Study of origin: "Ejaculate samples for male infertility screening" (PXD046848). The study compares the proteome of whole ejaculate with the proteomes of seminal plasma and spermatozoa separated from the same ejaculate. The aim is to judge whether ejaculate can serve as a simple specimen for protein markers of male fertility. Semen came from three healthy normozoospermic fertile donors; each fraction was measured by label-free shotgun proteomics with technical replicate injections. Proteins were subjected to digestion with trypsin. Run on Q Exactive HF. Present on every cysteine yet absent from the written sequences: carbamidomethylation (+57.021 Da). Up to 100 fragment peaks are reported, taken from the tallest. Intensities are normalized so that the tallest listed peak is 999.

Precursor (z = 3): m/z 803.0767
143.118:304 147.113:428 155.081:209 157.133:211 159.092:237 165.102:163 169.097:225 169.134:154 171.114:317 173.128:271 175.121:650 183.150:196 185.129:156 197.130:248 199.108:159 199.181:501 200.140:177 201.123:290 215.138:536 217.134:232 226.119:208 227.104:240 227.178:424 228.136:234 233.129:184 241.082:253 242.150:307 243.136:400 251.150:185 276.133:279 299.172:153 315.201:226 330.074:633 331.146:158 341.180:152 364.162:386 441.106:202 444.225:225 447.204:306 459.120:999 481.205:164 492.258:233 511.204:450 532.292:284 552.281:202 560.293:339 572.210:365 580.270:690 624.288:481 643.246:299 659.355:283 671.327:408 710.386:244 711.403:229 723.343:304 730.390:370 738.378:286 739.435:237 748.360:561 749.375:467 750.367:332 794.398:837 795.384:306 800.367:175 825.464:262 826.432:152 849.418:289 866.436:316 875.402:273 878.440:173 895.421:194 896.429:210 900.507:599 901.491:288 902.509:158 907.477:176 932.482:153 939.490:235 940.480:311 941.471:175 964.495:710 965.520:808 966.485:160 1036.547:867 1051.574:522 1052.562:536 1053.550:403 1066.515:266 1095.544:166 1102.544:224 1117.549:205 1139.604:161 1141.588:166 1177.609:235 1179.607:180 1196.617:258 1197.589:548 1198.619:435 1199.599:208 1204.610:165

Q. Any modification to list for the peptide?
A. Yes. What should be reported: oxidation on M21.

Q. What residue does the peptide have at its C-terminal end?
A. Lysine [K].

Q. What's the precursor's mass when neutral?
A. It comes to 2406.208 Da, via (m/z − 1.00728) × 3.

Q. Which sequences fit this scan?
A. LEPGSVCAVFGLGGVGLAVIM(ox)GCK
Probability correct: 99%
Other possibilities: nothing close

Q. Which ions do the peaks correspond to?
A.
| m/z | ion |
|---|---|
| 147.113 | y1 |
| 364.162 | y3 |
| 511.204 | y4 |
| 624.288 | y5 |
| 723.343 | y6 |
| 794.398 | y7 |
| 907.477 | y8 |
| 964.495 | y9 |
| 532.292 | y10²⁺ |
| 1177.609 | y12 |
| 243.136 | b2 |
| 1117.549 | b11 |
| 447.204 | y4-CH4SO |
| 659.355 | y6-CH4SO |
| 730.390 | y7-CH4SO |
| 900.507 | y9-CH4SO |
| 552.281 | y11-NH3²⁺ |
| 895.421 | b9-H2O |
| 215.138 | a2 |
| 896.429 | b9-H2O iso1 |